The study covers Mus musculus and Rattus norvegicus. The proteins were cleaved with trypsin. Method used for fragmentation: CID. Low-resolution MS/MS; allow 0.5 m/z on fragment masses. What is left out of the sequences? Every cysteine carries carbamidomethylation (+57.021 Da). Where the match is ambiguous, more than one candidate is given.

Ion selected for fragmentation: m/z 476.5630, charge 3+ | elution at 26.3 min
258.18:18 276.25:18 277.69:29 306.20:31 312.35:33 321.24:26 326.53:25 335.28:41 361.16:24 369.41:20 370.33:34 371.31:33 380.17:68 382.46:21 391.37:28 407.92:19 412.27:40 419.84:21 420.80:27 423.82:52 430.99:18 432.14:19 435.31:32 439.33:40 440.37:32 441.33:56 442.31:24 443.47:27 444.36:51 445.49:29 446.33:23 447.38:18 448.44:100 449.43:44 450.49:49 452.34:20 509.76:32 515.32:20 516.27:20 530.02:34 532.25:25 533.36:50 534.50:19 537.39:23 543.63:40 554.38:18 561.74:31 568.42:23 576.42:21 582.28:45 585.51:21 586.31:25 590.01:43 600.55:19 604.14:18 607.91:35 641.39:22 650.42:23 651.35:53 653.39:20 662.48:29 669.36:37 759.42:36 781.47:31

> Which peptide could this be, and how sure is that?
* (pyro)-QGHYLSPEEKEK	99%

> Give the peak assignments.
{"276.25": "y2", "533.36": "y4", "662.48": "y5", "759.42": "y6", "380.17": "y6²⁺", "423.82": "y7²⁺", "561.74": "y9²⁺", "306.20": "b3", "582.28": "b5", "669.36": "b6", "335.28": "b6²⁺", "448.44": "b8²⁺", "641.39": "b11²⁺", "515.32": "y4-H2O", "534.50": "y4 iso1"}

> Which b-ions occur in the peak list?
b3, b5, b6, b8 and b11.